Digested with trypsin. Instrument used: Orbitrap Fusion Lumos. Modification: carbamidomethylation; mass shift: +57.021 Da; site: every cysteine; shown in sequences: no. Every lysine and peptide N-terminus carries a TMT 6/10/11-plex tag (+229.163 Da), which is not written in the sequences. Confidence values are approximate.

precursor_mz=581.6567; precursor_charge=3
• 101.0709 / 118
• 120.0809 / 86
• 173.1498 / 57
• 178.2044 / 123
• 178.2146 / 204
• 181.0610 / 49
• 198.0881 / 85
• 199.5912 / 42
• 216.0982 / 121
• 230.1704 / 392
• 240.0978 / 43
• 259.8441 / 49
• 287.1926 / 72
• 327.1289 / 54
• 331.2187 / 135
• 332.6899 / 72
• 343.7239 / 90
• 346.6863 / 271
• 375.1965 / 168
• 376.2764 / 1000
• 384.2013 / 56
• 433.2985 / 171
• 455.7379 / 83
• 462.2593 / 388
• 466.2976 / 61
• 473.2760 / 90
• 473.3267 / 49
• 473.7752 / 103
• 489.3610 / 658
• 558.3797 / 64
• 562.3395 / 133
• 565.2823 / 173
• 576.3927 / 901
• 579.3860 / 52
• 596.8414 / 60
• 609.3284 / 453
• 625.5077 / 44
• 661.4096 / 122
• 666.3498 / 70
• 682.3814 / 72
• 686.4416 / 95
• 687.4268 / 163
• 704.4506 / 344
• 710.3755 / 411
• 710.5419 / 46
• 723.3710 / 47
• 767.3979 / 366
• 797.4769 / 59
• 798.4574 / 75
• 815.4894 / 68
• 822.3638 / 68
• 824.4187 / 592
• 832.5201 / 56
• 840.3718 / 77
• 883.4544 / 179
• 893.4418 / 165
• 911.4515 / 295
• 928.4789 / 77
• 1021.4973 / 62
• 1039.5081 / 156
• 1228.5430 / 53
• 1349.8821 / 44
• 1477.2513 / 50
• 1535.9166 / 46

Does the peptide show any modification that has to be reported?
No, none to report.

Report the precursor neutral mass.
Applying (m/z − 1.00728) × 3 yields 1741.948 Da.

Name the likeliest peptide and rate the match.
TMFTGGSQQSLK [very strong, 99%]

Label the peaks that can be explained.
y1	376.2764
y2	489.3610
y3	576.3927
y4	704.4506
b1	331.2187
b2	462.2593
b3	609.3284
b4	710.3755
b5	767.3979
b6	824.4187
b7	911.4515
b8	1039.5081
y3-H2O	558.3797
y4-H2O	686.4416
y4-NH3	687.4268
y4-H2O^2	343.7239
y5-NH3	815.4894
b7-H2O	893.4418
b8-H2O	1021.4973
a4	682.3814
a7	883.4544
int. SQ-H2O	198.0881
int. SQ	216.0982
immonium Q	101.0709
immonium F	120.0809
cleaved tag	230.1704

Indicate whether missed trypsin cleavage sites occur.
No missed cleavages.

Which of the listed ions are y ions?
y1, y2, y3 and y4.

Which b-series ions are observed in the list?
b1, b2, b3, b4, b5, b6, b7 and b8.